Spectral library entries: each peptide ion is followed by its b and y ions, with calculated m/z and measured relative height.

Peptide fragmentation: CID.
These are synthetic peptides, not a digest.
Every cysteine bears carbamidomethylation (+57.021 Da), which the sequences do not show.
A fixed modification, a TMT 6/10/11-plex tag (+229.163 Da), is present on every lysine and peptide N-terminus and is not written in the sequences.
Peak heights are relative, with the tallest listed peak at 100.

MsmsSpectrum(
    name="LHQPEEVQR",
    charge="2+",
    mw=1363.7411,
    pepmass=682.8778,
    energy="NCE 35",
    peaks=[
    (266.1479,3,"y4^2+"),
    (303.1775,3,"y2"),
    (343.2543,37,"b1"),
    (402.2459,30,"y3"),
    (417.7372,3,"b5^2+"),
    (480.3132,37,"b2"),
    (482.2585,16,"b6^2+"),
    (511.7543,12,"y8^2+"),
    (531.2885,42,"y4"),
    (595.8220,9,"b8^2+"),
    (608.3718,76,"b3"),
    (660.3311,10,"y5"),
    (705.4245,1,"b4"),
    (757.3839,100,"y6"),
    (834.4671,28,"b5"),
    (885.4424,28,"y7"),
    (963.5097,31,"b6"),
    (1022.5014,75,"y8"),
    (1062.5781,10,"b7"),
    (1190.6367,19,"b8")
]
)

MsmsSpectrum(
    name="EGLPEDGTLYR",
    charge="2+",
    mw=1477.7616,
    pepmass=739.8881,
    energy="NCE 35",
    peaks=[
    (359.2128,9,"b1"),
    (416.2343,13,"b2"),
    (451.2664,2,"y3"),
    (529.3184,37,"b3"),
    (609.3355,100,"y5"),
    (626.3711,4,"b4"),
    (724.3624,14,"y6"),
    (755.4137,12,"b5"),
    (870.4406,79,"b6"),
    (927.4621,1,"b7"),
    (950.4578,34,"y8"),
    (1028.5098,5,"b8"),
    (1063.5419,2,"y9"),
    (1120.5634,14,"y10"),
    (1141.5939,8,"b9"),
    (1304.6571,8,"b10")
]
)

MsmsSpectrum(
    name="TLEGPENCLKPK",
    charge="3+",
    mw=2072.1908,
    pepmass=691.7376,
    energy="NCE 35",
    peaks=[
    (331.2179,12,"b1"),
    (376.2757,14,"y1"),
    (415.7968,10,"y3^2+"),
    (444.3019,12,"b2"),
    (472.3389,14,"y4^2+"),
    (473.3285,100,"y2"),
    (552.3542,18,"y5^2+"),
    (573.3445,46,"b3"),
    (609.3757,41,"y6^2+"),
    (630.3660,15,"b4"),
    (673.8970,9,"y7^2+"),
    (722.4233,13,"y8^2+"),
    (727.4188,2,"b5"),
    (750.9341,83,"y9^2+"),
    (800.9421,91,"b10^2+"),
    (815.4554,20,"y10^2+"),
    (830.5864,15,"y3"),
    (849.4684,3,"b11^2+"),
    (856.4614,20,"b6"),
    (871.9974,31,"y11^2+"),
    (943.6705,6,"y4"),
    (970.5043,10,"b7"),
    (1103.7010,3,"y5"),
    (1130.5349,5,"b8"),
    (1217.7440,2,"y6"),
    (1243.6190,7,"b9"),
    (1346.7866,2,"y7"),
    (1443.8394,6,"y8"),
    (1600.8770,2,"b10")
]
)

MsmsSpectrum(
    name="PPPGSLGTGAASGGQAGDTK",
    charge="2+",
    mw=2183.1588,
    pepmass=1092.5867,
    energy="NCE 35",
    peaks=[
    (376.2757,12,"y1"),
    (424.2757,1,"b2"),
    (477.3234,100,"y2"),
    (578.3500,5,"b4"),
    (592.3503,5,"y3"),
    (649.3718,16,"y4"),
    (665.3820,17,"b5"),
    (720.4089,18,"y5"),
    (760.3993,13,"y15^2+"),
    (778.4661,19,"b6"),
    (832.4261,1,"y17^2+"),
    (835.4875,12,"b7"),
    (848.4675,4,"y6"),
    (880.9525,5,"y18^2+"),
    (905.4890,10,"y7"),
    (929.4788,21,"y19^2+"),
    (936.5352,14,"b8"),
    (962.5104,25,"y8"),
    (993.5566,13,"b9"),
    (1049.5425,32,"y9"),
    (1064.5938,26,"b10"),
    (1120.5796,19,"y10"),
    (1135.6309,23,"b11"),
    (1191.6167,9,"y11"),
    (1222.6630,14,"b12"),
    (1248.6382,22,"y12"),
    (1279.6843,6,"b13"),
    (1336.7058,8,"b14"),
    (1349.6858,9,"y13"),
    (1406.7073,32,"y14"),
    (1464.7644,16,"b15"),
    (1519.7914,10,"y15"),
    (1535.8015,13,"b16"),
    (1592.8230,5,"b17"),
    (1606.8234,6,"y16"),
    (1663.8448,9,"y17"),
    (1707.8500,81,"b18"),
    (1760.8976,17,"y18"),
    (1808.8976,8,"b19"),
    (1857.9504,45,"y19")
]
)

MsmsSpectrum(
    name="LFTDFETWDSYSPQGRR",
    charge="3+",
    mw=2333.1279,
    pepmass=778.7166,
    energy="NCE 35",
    peaks=[
    (307.1801,5,"y5^2+"),
    (343.2543,8,"b1"),
    (350.6961,5,"y6^2+"),
    (388.2415,1,"y3"),
    (432.2278,4,"y7^2+"),
    (475.7438,88,"y8^2+"),
    (490.3227,8,"b2"),
    (533.2573,5,"y9^2+"),
    (591.3704,4,"b3"),
    (613.3528,6,"y5"),
    (626.2969,8,"y10^2+"),
    (676.8207,44,"y11^2+"),
    (700.3849,4,"y6"),
    (706.3973,71,"b4"),
    (741.3420,3,"y12^2+"),
    (814.8762,100,"y13^2+"),
    (853.4657,13,"b5"),
    (863.4482,3,"y7"),
    (872.3897,5,"y14^2+"),
    (922.9136,7,"y15^2+"),
    (950.4802,10,"y8"),
    (982.5083,31,"b6"),
    (996.4478,28,"y16^2+"),
    (1065.5072,13,"y9"),
    (1080.5154,29,"b16^2+"),
    (1083.5560,19,"b7"),
    (1251.5865,2,"y10"),
    (1269.6353,2,"b8"),
    (1384.6622,32,"b9"),
    (1471.6943,1,"b10")
]
)

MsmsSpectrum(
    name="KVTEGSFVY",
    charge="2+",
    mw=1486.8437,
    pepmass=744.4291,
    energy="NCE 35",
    peaks=[
    (458.7970,9,"b4^2+"),
    (487.3078,3,"b5^2+"),
    (530.8238,21,"b6^2+"),
    (587.4281,2,"b1"),
    (604.3580,65,"b7^2+"),
    (653.8922,100,"b8^2+"),
    (686.4965,1,"b2"),
    (787.5442,1,"b3"),
    (916.5868,2,"b4"),
    (1060.6403,3,"b6"),
    (1207.7087,3,"b7")
]
)

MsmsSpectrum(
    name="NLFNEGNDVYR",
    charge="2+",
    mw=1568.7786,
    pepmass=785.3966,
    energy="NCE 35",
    peaks=[
    (338.1823,5,"y2"),
    (344.2131,27,"b1"),
    (437.2507,65,"y3"),
    (457.2972,32,"b2"),
    (552.2776,6,"y4"),
    (604.3656,31,"b3"),
    (666.3206,3,"y5"),
    (718.4086,29,"b4"),
    (723.3420,61,"y6"),
    (847.4511,49,"b5"),
    (852.3846,11,"y7"),
    (904.4726,8,"b6"),
    (966.4276,27,"y8"),
    (1018.5155,10,"b7"),
    (1113.4960,43,"y9"),
    (1133.5425,100,"b8"),
    (1226.5801,24,"y10"),
    (1232.6108,25,"b9"),
    (1395.6742,17,"b10")
]
)

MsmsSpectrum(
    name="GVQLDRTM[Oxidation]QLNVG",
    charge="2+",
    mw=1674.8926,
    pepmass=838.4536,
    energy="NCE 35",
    peaks=[
    (287.1917,2,"b1"),
    (386.2601,8,"b2"),
    (500.2929,2,"b7^2+"),
    (514.3187,10,"b3"),
    (573.8105,3,"b8^2+"),
    (627.4027,8,"b4"),
    (637.8398,12,"b9^2+"),
    (694.3819,26,"b10^2+"),
    (695.3614,3,"y12^2+"),
    (742.4297,68,"b5"),
    (751.4034,100,"b11^2+"),
    (778.3763,8,"y7"),
    (800.9376,96,"b12^2+"),
    (898.5308,4,"b6"),
    (934.4775,30,"y8"),
    (999.5784,4,"b7"),
    (1049.5044,3,"y9"),
    (1146.6139,3,"b8"),
    (1162.5885,4,"y10"),
    (1274.6725,2,"b9"),
    (1290.6471,3,"y11"),
    (1387.7565,5,"b10"),
    (1389.7155,2,"y12")
]
)

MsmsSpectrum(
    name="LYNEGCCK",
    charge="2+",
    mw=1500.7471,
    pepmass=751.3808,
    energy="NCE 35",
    peaks=[
    (343.2543,56,"b1"),
    (376.2757,20,"y1"),
    (377.1829,3,"y4^2+"),
    (506.3176,41,"b2"),
    (536.3064,30,"y2"),
    (580.2573,1,"y7^2+"),
    (620.3605,46,"b3"),
    (696.3370,22,"y3"),
    (753.3585,5,"y4"),
    (806.4246,13,"b5"),
    (882.4011,38,"y5"),
    (966.4553,13,"b6"),
    (996.4440,68,"y6"),
    (1126.4858,11,"b7"),
    (1159.5073,100,"y7")
]
)

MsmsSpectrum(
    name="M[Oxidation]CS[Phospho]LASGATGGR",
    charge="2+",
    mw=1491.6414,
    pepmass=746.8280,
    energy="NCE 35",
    peaks=[
    (232.1404,2,"y2"),
    (289.1619,11,"y3"),
    (338.6723,1,"y8^2+"),
    (377.2056,14,"b1"),
    (390.2096,18,"y4"),
    (395.2143,7,"y9^2+"),
    (461.2467,10,"y5"),
    (478.7135,1,"y10^2+"),
    (518.2681,45,"y6"),
    (537.2363,9,"b2"),
    (558.7288,4,"y11^2+"),
    (605.3002,64,"y7"),
    (676.3373,59,"y8"),
    (704.2346,9,"b3"),
    (789.4213,100,"y9"),
    (817.3187,3,"b4"),
    (888.3558,33,"b5"),
    (956.4197,8,"y10"),
    (975.3878,3,"b6"),
    (1032.4093,3,"b7"),
    (1103.4464,11,"b8"),
    (1116.4503,8,"y11"),
    (1204.4940,2,"b9"),
    (1261.5155,1,"b10"),
    (1318.5370,5,"b11")
]
)

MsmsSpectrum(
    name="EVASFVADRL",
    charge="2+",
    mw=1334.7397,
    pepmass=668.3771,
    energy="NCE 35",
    peaks=[
    (288.2030,54,"y2"),
    (359.2128,27,"b1"),
    (403.2299,3,"y3"),
    (458.2812,24,"b2"),
    (474.2671,4,"y4"),
    (529.3184,21,"b3"),
    (573.3355,8,"y5"),
    (602.8298,62,"b9^2+"),
    (616.3503,13,"b4"),
    (720.4039,7,"y6"),
    (763.4188,36,"b5"),
    (807.4359,16,"y7"),
    (862.4872,43,"b6"),
    (878.4730,34,"y8"),
    (933.5243,26,"b7"),
    (977.5414,46,"y9"),
    (1048.5513,100,"b8")
]
)

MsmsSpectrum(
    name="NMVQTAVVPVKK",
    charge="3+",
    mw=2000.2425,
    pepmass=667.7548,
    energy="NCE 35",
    peaks=[
    (344.2131,7,"b1"),
    (367.2704,4,"y2^2+"),
    (376.2757,10,"y1"),
    (465.3311,100,"y4^2+"),
    (475.2536,12,"b2"),
    (514.8652,38,"y5^2+"),
    (564.3995,9,"y6^2+"),
    (574.3220,23,"b3"),
    (599.9180,6,"y7^2+"),
    (650.4418,12,"y8^2+"),
    (702.3806,11,"b4"),
    (714.4711,10,"y9^2+"),
    (733.5336,6,"y2"),
    (764.0054,7,"y10^2+"),
    (803.4283,8,"b5"),
    (813.4943,8,"b11^2+"),
    (829.5256,9,"y11^2+"),
    (832.6021,4,"y3"),
    (874.4654,28,"b6"),
    (929.6548,98,"y4"),
    (973.5338,32,"b7"),
    (1028.7233,13,"y5"),
    (1072.6022,27,"b8"),
    (1127.7916,3,"y6")
]
)

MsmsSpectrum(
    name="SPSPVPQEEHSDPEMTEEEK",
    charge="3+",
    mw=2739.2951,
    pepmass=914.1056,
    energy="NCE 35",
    peaks=[
    (317.2022,7,"b1"),
    (376.2757,4,"y1"),
    (501.2870,9,"b3"),
    (505.3183,6,"y2"),
    (598.3398,3,"b4"),
    (611.2972,4,"y8^2+"),
    (634.3609,11,"y3"),
    (659.3354,17,"b10^2+"),
    (668.8106,1,"y9^2+"),
    (697.4082,64,"b5"),
    (702.8515,16,"b11^2+"),
    (760.3649,100,"b12^2+"),
    (763.4035,9,"y4"),
    (780.8561,15,"y11^2+"),
    (794.4610,2,"b6"),
    (845.3774,6,"y12^2+"),
    (864.4512,23,"y5"),
    (873.4126,15,"b14^2+"),
    (922.5195,7,"b7"),
    (938.9329,5,"b15^2+"),
    (989.4567,1,"b16^2+"),
    (995.4917,13,"y6"),
    (1022.4543,36,"y15^2+"),
    (1051.5621,12,"b8"),
    (1053.9780,4,"b17^2+"),
    (1118.4993,7,"b18^2+"),
    (1120.5149,5,"y17^2+"),
    (1124.5343,3,"y7"),
    (1164.0310,2,"y18^2+"),
    (1180.6047,23,"b9"),
    (1183.0206,5,"b19^2+"),
    (1212.5574,16,"y19^2+"),
    (1221.5870,95,"y8"),
    (1317.6637,3,"b10"),
    (1336.6140,14,"y9"),
    (1423.6460,14,"y10"),
    (1519.7227,4,"b12"),
    (1560.7050,3,"y11")
]
)